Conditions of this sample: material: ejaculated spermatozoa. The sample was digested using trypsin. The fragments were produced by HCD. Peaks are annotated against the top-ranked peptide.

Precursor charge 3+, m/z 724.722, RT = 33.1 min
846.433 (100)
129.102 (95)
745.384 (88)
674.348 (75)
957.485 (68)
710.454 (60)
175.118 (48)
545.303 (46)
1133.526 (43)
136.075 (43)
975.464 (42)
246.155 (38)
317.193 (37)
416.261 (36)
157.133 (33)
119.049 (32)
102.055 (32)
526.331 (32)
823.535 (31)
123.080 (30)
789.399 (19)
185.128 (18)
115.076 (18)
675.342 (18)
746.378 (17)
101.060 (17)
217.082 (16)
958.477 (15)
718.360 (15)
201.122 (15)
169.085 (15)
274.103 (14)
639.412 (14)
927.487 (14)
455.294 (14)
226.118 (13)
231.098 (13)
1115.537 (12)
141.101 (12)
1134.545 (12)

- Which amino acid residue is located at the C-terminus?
  It is arginine (R).

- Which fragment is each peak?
  y1+ +R at 175.118, y2+ +A at 246.155, y3+ +A at 317.193, y4+ +V at 416.261, y5+ +E at 545.303, y6+ +E at 674.348, y7+ +A at 745.384, y8+ +T at 846.433, y9+ +E at 975.464, y11+ +GT at 1133.526, b2+ +AI at 185.128, b8+ at 710.454, b9+ +I at 823.535, y11-H2O+ at 1115.537, a2+ at 157.133, internal-IS at 201.122, internal-SE at 217.082, internal-TE at 231.098, internal-SEG at 274.103, immonium E at 102.055

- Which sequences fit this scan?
  AIAKGVGIISEGTETAEEVAAR
Confidence in the match: 0.99

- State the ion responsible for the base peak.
  m/z 846.433 represents y8+, namely the last 8 residues (TAEEVAAR), charge 1+.

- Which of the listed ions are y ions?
  y1, y2, y3, y4, y5, y6, y7, y8, y9 and y11.

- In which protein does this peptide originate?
  Sodium/potassium-transporting ATPase subunit alpha-4 (ATP1A4, Q13733), residues 632 to 653.